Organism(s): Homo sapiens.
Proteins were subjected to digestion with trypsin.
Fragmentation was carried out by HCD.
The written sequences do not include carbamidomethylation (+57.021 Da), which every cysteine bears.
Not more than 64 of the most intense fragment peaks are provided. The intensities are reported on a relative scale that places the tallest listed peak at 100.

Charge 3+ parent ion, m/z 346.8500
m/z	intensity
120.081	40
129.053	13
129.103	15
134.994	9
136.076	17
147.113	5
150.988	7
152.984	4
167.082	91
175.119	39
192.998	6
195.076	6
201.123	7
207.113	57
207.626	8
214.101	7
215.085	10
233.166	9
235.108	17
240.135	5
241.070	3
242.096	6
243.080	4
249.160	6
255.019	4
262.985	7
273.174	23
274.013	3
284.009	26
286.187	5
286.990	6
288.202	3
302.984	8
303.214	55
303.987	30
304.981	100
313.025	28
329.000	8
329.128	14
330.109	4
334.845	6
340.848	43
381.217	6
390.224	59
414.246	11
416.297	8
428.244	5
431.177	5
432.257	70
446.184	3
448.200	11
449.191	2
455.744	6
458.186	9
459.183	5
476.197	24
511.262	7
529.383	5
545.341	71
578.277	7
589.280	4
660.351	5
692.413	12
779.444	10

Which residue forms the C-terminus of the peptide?
It is arginine (R).

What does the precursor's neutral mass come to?
Neutral mass = 3 × (m/z − 1.00728) = 1037.528 Da.

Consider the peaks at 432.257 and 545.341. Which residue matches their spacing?
Here the gap is 113.084, a match for leucine or isoleucine (L/I) with its residue mass of 113.084.

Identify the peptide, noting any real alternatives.
QMSFLEKR 0.90

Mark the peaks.
y1: 175.119
y2: 303.214
y3: 432.257
y4: 545.341
y4++: 273.174
y5: 692.413
y6: 779.444
y6++: 390.224
y7++: 455.744
y2-NH3: 286.187
y3-H2O: 414.246
y3-H2O++: 207.626
y6-H2O++: 381.217
b2-H2O: 242.096
b2-NH3: 243.080
b3-H2O: 329.128
b3-NH3: 330.109
b4-H2O: 476.197
b5-H2O: 589.280
parent-H2O+++: 340.848
internal SF-CO: 207.113
internal SF: 235.108
F immonium: 120.081

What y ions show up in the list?
y1, y2, y3, y4, y5, y6 and y7.

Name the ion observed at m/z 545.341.
The ion at m/z 545.341 is y4, corresponding to the last 4 residues (LEKR), charge 1+.

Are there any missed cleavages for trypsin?
No cut occurred after K7, so the count is 1.